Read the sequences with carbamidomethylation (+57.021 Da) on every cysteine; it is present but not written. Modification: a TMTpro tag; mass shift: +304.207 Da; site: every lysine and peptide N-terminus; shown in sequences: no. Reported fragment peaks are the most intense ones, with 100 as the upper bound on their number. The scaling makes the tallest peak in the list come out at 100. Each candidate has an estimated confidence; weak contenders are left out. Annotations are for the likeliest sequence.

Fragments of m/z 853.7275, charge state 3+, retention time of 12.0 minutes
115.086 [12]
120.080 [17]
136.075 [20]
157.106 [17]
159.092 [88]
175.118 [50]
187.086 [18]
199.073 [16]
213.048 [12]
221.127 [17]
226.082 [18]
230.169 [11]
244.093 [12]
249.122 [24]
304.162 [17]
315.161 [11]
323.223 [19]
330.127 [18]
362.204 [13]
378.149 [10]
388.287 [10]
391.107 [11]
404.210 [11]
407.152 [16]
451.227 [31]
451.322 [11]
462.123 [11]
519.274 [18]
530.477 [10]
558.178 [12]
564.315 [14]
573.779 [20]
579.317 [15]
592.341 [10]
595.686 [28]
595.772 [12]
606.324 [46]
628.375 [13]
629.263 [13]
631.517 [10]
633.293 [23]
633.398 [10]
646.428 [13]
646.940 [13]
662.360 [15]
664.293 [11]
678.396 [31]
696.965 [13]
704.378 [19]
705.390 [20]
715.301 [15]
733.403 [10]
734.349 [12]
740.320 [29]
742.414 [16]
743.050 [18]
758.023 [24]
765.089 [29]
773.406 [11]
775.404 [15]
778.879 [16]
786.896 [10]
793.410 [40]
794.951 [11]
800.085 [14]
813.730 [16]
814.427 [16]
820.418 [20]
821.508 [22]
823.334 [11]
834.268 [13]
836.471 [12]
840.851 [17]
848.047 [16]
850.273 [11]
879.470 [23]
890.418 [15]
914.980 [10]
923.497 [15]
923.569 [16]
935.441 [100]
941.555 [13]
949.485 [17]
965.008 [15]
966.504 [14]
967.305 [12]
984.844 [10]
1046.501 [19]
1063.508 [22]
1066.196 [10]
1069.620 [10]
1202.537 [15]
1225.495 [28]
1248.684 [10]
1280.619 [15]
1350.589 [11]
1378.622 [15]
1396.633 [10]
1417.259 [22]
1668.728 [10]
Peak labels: F immonium 120.080; W immonium 159.092; y1 175.118; y2 304.162; int. DVD 330.127; y3 451.227; y4 564.315; b2 606.324; y5-NH3 704.378; b3 705.390; y6-NH3 775.404; b4 820.418; p-NH3(3+) 848.047; y7 879.470; b5 935.441; y8-NH3 949.485; y8 966.504; y9-NH3 1063.508; b8 1350.589
Call: WDVDDWDNENSSAR[Deamidated]LFER, probability 0.90
PTMs: citrullination on R14 | Theoretical neutral mass: 2558.1635 Da | Error: -1.1 ppm | Intensity explained: 31% | Backbone bonds with an ion: 11 of 17 | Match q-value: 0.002 | Species: Homo sapiens | Order taken from the database: W1-D2, W6-N8, E9-N10, S12-R14

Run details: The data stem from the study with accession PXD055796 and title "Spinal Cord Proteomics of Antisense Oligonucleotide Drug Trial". The specimen is from Homo sapiens. Experimental condition: run type: fraction series; material: spinal cord tissue; extract: high-pH reversed-phase peptide fraction; fraction: 43. The protease used was trypsin. The peptide ions were fragmented by HCD; the mass spectrometer was Orbitrap Astral.